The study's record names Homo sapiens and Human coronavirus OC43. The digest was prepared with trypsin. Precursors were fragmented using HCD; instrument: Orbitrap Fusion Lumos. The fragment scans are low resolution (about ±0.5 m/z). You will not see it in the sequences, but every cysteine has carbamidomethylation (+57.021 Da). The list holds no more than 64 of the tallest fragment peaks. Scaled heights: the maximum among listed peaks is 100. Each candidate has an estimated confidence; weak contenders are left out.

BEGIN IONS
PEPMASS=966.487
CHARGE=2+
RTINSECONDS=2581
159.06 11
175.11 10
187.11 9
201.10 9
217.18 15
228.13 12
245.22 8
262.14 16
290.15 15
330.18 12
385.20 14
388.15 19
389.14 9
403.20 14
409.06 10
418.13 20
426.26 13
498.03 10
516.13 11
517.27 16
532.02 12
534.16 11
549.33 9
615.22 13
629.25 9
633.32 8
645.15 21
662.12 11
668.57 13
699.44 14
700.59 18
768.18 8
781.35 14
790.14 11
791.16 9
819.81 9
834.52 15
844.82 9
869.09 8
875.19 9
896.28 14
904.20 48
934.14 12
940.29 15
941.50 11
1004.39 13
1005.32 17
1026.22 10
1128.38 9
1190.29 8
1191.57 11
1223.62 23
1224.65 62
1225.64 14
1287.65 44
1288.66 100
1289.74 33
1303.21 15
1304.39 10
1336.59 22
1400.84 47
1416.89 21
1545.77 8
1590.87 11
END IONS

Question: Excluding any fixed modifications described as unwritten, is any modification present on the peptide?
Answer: Yes (oxidation on M13).

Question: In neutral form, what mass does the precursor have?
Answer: 1930.959 Da, i.e. (m/z − 1.00728) × 2.

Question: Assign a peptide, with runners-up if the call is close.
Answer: LNCEQPSVTLQLM(+15.99)NIR
Confidence: 99%

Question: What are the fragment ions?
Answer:
y11: 1287.65
b5: 645.15
b3: 388.15
b4: 517.27
y3-NH3: 385.20
y8: 1004.39
b2: 228.13
y5: 662.12
y1: 175.11
y4: 549.33